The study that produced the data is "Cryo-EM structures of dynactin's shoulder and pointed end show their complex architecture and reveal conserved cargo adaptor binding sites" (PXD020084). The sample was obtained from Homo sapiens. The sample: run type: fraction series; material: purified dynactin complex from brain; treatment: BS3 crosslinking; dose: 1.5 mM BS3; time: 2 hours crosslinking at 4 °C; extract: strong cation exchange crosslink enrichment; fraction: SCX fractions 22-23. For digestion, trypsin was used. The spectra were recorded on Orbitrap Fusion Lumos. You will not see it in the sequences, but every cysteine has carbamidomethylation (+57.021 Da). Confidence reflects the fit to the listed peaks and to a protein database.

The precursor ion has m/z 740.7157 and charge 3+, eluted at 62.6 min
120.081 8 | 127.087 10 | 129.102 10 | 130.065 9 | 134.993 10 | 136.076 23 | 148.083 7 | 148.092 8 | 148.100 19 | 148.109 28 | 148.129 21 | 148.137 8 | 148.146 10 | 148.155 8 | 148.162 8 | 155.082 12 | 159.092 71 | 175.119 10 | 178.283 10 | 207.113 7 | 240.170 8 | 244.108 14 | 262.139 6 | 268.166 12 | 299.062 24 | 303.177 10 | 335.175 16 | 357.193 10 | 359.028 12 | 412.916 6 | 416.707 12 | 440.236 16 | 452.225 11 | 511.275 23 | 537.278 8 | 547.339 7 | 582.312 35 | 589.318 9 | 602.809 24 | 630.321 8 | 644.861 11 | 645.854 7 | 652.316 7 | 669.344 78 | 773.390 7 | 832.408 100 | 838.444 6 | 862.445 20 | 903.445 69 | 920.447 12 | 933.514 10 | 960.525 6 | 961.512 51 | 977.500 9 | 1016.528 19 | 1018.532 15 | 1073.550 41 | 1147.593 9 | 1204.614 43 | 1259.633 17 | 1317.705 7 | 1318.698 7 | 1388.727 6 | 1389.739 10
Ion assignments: a2 = 127.09; imm(Y) = 136.08; b2 = 155.08; imm(W) = 159.09; y1 = 175.12; a3 = 240.17; internal-WG = 244.11; b3 = 268.17; y2 = 303.18; y6++ = 335.18; internal-AVW = 357.19; y7++ = 416.71; y3 = 440.24; y8++ = 452.23; y4 = 511.28; y10++ = 537.28; y5 = 582.31; b12++ = 602.81; y11++ = 630.32; y6-NH3 = 652.32; y6 = 669.34; b8-H2O = 773.39; y7 = 832.41; b9 = 862.45; y8 = 903.45; y17++ = 920.45; a10 = 933.51; b10 = 961.51; y9 = 1016.53; y10 = 1073.55; b11 = 1147.59; b12 = 1204.61; y11 = 1259.63; b13 = 1317.71; b13 isotope = 1318.70; b14 = 1388.73; b14 isotope = 1389.74
Call: GPLLGHTDAVWGLAYSAAHQR 0.99
Modified residues: none
Calculated mass: 2219.1236 Da
Mass error: +0.8 ppm
Intensity explained: 74%
Bonds covered: 15 of 20
Protein's organism: Homo sapiens
Order not shown by the fragments: G1-P2, G5-A9